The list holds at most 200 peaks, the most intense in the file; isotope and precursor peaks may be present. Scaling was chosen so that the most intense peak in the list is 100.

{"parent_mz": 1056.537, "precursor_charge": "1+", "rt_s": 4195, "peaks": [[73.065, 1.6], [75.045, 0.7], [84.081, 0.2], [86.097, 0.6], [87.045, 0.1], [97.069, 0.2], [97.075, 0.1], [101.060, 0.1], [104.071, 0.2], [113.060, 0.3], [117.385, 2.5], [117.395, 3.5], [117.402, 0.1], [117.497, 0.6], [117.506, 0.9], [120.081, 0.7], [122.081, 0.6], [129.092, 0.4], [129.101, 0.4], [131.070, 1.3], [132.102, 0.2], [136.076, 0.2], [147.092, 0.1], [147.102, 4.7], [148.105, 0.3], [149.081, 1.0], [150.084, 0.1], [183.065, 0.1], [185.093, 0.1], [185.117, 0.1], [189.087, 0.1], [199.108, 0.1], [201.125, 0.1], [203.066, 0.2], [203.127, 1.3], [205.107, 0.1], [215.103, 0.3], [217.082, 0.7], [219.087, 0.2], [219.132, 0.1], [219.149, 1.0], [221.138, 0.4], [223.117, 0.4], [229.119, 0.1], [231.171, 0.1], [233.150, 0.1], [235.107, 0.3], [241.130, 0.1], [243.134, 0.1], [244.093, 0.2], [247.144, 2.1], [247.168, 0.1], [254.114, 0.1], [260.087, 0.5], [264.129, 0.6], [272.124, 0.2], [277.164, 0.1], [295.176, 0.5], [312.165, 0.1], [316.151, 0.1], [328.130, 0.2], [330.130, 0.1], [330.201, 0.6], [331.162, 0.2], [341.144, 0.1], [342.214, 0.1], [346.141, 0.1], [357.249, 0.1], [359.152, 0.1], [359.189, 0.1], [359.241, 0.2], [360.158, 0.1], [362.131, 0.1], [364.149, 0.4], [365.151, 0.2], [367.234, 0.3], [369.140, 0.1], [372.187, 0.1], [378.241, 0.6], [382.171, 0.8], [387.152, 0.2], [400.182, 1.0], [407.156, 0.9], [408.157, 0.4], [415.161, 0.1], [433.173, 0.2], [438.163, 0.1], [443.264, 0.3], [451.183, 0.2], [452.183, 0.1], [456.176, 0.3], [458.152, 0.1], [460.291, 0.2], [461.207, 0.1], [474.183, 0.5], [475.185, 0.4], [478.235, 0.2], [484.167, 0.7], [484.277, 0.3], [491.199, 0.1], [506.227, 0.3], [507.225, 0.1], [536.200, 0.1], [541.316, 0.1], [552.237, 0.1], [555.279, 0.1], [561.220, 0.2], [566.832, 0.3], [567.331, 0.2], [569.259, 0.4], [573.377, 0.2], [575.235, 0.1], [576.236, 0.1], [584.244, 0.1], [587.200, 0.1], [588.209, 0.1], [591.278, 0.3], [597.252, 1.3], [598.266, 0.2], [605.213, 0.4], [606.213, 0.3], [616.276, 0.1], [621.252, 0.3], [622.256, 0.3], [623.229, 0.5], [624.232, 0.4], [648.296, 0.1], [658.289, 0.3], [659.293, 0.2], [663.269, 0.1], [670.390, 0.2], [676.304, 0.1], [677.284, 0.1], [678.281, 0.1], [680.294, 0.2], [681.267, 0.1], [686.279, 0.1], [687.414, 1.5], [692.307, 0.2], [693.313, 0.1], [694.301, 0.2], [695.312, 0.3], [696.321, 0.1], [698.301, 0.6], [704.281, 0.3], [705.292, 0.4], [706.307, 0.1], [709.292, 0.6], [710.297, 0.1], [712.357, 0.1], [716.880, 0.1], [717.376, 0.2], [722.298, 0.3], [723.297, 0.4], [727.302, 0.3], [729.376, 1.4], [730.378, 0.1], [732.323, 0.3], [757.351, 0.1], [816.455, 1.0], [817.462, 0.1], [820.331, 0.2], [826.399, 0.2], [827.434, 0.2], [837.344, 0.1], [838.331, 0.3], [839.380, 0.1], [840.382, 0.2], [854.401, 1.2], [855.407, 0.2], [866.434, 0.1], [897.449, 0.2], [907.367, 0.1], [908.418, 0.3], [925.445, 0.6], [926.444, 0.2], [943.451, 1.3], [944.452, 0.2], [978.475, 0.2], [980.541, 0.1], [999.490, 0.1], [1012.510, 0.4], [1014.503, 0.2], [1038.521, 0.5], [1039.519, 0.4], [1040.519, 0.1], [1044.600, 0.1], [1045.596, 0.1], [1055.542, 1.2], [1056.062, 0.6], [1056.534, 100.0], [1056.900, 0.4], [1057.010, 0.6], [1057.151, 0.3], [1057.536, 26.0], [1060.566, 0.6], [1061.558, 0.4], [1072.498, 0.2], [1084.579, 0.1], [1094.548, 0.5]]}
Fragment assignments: y1 +L at 132.10, y3 +RA at 359.24, y4 +T at 460.29, y5 +I at 573.38, y6 +N at 687.41, y7 +E at 816.46, b4 at 484.17, b5 +I at 597.25, b6 +T at 698.30, b7 +R at 854.40, b8 +A at 925.45, y4-NH3 at 443.26, y6-NH3 at 670.39, b6-H2O at 680.29, b6-NH3 at 681.27, b8-NH3 at 908.42, a4 at 456.18, a5 at 569.26, a8 at 897.45, prec-H2O at 1038.52, prec at 1056.53, imm L/I at 86.10, y7 M+1 at 817.46, b7 M+1 at 855.41, b8 M+1 at 926.44, prec-H2O M+1 at 1039.52, prec-H2O M+2 at 1040.52
Proposed peptide: [-17.0265]-QEENITRAL
Estimated confidence: high, 99%
Next best: nothing close
Mods: cyclisation to pyroglutamate on the N-terminus; Elemental formula: C44H73N13O17; Theoretical neutral mass: 1055.5247 Da; Share of listed intensity explained: 56%; Source protein: DNA-directed RNA polymerases I, II, and III subunit RPABC1 (POLR2E, P19388); Position in protein: 95-103; Measured neutral mass: 1055.530 Da
Further peaks fit a co-eluting peptide: SEFSGDVDSL, charge 1, m/z 1055.45; its peaks: b2 at 217.08, b3 at 364.15, b4 at 451.18, b6 at 623.23, y7 at 692.31, b7 at 722.30, y8 at 839.38

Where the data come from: The material is from Homo sapiens. The study asks how the aminopeptidase ERAP2 shapes the peptide repertoire presented by HLA-B*40:02, an MHC class I allele linked to ankylosing spondylitis. HLA-B*40:02-bound peptides from wild-type and CRISPR ERAP2-knockout C1R-B*40:02 transfectant cells were compared by label-free quantitative LC-MS/MS, with three independent preparations per cell line. The sample: strain: HMy2.C1R transfected with HLA-B*40:02; material: B lymphoblastoid cells; extract: HLA class I-bound peptides (W6/32 immunoaffinity, acid elution). The peptides went into the measurement without being digested by a protease. How were the spectra acquired? On Q Exactive, using HCD.